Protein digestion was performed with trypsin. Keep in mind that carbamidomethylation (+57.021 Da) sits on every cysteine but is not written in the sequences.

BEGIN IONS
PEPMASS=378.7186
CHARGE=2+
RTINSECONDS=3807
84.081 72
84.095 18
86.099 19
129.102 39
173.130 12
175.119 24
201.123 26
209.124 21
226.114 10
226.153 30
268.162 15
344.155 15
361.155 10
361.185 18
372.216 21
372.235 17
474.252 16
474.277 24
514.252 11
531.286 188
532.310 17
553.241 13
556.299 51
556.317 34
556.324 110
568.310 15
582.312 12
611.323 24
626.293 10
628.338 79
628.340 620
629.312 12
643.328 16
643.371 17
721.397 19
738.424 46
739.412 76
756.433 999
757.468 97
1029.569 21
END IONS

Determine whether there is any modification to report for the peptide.
No modification to report.

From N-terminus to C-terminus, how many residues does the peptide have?
7 residues.

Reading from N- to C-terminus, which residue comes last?
Residue: arginine (R).

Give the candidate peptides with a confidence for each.
KPGLGER
Chance of being right: 95%

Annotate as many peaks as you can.
- K-NH3 immonium, 84.081
- y1, 175.119
- b2, 226.153
- y3-NH3, 344.155
- y3, 361.185
- y5, 531.286
- y6-NH3, 611.323
- y6, 628.340
- prec, 756.433

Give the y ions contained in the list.
y1, y3, y5 and y6.

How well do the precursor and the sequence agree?
The theoretical m/z is 378.7218, which gives an error of -8.4 ppm.

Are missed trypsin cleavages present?
Missed sites: 0.